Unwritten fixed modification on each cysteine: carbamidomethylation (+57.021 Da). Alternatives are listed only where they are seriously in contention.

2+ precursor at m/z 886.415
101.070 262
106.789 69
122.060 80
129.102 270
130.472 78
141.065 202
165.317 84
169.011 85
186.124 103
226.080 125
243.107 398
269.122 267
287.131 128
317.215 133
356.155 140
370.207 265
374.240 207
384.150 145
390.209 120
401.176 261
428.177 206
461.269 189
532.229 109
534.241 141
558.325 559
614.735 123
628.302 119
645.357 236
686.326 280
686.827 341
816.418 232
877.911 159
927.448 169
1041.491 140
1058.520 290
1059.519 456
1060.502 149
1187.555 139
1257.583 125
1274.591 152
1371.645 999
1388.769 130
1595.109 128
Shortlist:
#1 GTQNPSQDQGNSPSGKGI: 0.50
#2 GTQNPSQDQGNSPSGKGL: 0.50
These differ only by I and L, which have the same mass.
Observed mass: 1770.815 Da
Peaks accounted for (top candidate): 101.07 = immonium Q, 141.07 = b(2)-H2O+, 186.12 = int(GK), 243.11 = int(QN), 269.12 = b(3)-H2O+, 287.13 = b(3)+, 317.22 = y(3)+, 356.16 = int(GNSP), 370.21 = int(PSGK), 374.24 = y(4)+, 384.15 = b(4)-NH3+, 401.18 = b(4)+, 428.18 = int(PSQD), 461.27 = y(5)+, 558.33 = y(6)+, 645.36 = y(7)+, 686.33 = y(14)++, 686.83 = y(14)++ 13C, 816.42 = y(9)+, 877.91 = p-NH3++, 927.45 = y(10)-NH3+, 1041.49 = y(11)-H2O+, 1059.52 = y(11)+, 1187.56 = y(12)+, 1257.58 = y(13)-NH3+, 1274.59 = y(13)+, 1371.65 = y(14)+

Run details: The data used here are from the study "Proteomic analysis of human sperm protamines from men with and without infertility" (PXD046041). The origin of the sample is Homo sapiens. The sample: material: sperm; extract: acid-extracted protamines, gel bands of protamine 1 and 2. The proteins had been digested by trypsin. Measured on Orbitrap Fusion Lumos.